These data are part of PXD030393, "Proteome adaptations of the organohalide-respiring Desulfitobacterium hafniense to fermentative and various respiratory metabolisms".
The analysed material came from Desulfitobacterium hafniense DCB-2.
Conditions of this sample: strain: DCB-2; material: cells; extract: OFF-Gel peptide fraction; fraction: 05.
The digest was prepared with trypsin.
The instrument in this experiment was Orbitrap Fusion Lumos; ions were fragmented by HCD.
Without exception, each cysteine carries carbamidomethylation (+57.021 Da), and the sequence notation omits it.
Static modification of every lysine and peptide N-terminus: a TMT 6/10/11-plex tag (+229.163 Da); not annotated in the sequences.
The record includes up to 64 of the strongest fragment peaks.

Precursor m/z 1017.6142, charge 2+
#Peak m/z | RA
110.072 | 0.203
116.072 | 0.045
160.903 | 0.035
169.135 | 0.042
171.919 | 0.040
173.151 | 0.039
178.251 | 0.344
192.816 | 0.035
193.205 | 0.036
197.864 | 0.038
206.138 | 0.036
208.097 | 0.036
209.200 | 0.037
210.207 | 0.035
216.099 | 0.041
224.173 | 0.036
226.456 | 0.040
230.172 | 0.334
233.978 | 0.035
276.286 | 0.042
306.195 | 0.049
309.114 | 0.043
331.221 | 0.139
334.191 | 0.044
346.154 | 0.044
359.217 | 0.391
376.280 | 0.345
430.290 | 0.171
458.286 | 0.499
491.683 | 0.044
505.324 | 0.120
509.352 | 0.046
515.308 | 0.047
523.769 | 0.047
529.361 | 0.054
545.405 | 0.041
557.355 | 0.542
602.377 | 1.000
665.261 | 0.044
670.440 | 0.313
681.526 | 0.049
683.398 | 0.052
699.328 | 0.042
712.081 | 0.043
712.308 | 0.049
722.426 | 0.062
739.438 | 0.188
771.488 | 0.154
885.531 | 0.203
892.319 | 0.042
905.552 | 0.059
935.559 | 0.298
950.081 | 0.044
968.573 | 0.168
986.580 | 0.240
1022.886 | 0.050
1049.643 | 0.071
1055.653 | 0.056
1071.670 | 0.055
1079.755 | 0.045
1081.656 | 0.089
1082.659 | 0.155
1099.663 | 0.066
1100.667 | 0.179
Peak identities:
376.280 → y1 +K
505.324 → y2 +E
602.377 → y3 +P
739.438 → y4 +H
935.559 → y6 +PV
359.217 → b1 +E
458.286 → b2 +V
557.355 → b3 +V
670.440 → b4 +I
771.488 → b5 +T
885.531 → b6 +N
986.580 → b7 +T
1099.663 → b8 +I
968.573 → b7-18
1081.656 → b8-18
331.221 → a1
430.290 → a2
529.361 → a3
1071.670 → a8
216.099 → internal TN
334.191 → internal PVH
110.072 → Imm-H
230.172 → cleaved tag
Peptide: EVVITNTIPVHPEK, 0.99
Elemental formula: C87[13C]8H158N20[15N]2O26; Bonds covered: 12 of 13; Protein: Ribose-phosphate pyrophosphokinase (prs, B8FY56); Order not shown by the fragments: P9-V10